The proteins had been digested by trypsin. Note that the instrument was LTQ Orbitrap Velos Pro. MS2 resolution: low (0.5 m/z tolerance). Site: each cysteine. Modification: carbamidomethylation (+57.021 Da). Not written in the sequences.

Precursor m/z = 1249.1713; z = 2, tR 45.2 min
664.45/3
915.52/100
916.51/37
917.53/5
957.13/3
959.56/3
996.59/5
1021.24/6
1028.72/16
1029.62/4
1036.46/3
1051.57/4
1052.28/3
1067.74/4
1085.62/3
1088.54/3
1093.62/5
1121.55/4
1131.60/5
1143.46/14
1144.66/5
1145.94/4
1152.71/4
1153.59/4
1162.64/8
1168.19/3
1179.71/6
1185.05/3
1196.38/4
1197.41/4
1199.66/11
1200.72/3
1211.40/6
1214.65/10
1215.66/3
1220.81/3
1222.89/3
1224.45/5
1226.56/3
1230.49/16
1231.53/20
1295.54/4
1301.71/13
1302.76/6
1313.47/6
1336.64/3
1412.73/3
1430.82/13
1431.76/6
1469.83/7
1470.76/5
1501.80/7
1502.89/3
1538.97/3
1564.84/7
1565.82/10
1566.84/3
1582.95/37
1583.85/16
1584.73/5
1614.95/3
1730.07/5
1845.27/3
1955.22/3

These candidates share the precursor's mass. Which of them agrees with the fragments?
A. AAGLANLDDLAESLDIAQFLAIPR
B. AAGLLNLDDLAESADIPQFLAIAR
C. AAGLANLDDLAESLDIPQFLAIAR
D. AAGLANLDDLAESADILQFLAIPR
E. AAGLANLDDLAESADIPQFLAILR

Choice B (AAGLLNLDDLAESADIPQFLAIAR). b and y ions matched: 5 for A, 17 for B, 6 for C, 1 for D and 1 for E.

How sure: 99%
Peak labels: y8 = 915.52; y8 iso1 = 916.51; b16 = 1582.95; b16 iso1 = 1583.85; y9 = 1028.72; y10 = 1143.46; y12 = 1301.71; y13 = 1430.82; y11 = 1214.65; b16-NH3 = 1565.82; b15 = 1469.83; b16-H2O = 1564.84; y14 = 1501.80; b12-NH3 = 1179.71; y12 iso1 = 1302.76; y13 iso1 = 1431.76; y16 = 1730.07; y10 iso1 = 1144.66; b15 iso1 = 1470.76; b10 = 996.59; y9 iso1 = 1029.62; b11 = 1067.74; y14 iso1 = 1502.89; y13-H2O = 1412.73; y11 iso1 = 1215.66; b16-NH3 iso1 = 1566.84; y15 = 1614.95; b14-H2O = 1336.64